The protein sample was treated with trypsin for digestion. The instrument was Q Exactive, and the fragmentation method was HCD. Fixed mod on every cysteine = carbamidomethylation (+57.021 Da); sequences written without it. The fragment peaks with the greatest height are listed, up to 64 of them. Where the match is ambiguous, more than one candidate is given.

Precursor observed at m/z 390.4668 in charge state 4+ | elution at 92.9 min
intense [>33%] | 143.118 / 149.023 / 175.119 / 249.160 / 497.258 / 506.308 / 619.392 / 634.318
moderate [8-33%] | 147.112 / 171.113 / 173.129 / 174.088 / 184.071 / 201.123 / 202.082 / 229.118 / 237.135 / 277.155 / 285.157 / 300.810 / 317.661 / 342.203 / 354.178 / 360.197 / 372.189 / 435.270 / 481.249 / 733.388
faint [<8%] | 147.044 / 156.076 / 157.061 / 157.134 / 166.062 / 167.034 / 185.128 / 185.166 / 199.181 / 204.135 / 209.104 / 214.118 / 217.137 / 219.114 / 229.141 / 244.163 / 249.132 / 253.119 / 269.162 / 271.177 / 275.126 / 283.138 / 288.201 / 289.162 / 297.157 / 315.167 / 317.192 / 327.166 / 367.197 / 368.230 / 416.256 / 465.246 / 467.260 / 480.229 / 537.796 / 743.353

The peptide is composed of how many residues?
Peptide length = 14 residues.

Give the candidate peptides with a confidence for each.
1. AVNSILDLVHHANR, 99%

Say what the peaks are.
143.118 -> a2, 171.113 -> b2, 173.129 -> int(SI-28), 174.088 -> int(NS-28), 175.119 -> y1, 184.071 -> int(NS-18), 201.123 -> int(SI), 202.082 -> int(NS), 209.104 -> int(HA), 214.118 -> int(VN), 229.118 -> int(LD), 237.135 -> int(VH), 249.132 -> y4^2, 275.126 -> int(HH), 285.157 -> b3, 289.162 -> y2, 297.157 -> int(NSI-18), 315.167 -> int(NSI), 317.661 -> y5^2, 342.203 -> int(ILD), 354.178 -> b4-18, 360.197 -> y3, 367.197 -> y6^2, 372.189 -> b4, 465.246 -> int(DLVH), 467.260 -> b5-18, 480.229 -> y4-17, 481.249 -> y8^2, 497.258 -> y4, 537.796 -> y9^2, 634.318 -> y5, 733.388 -> y6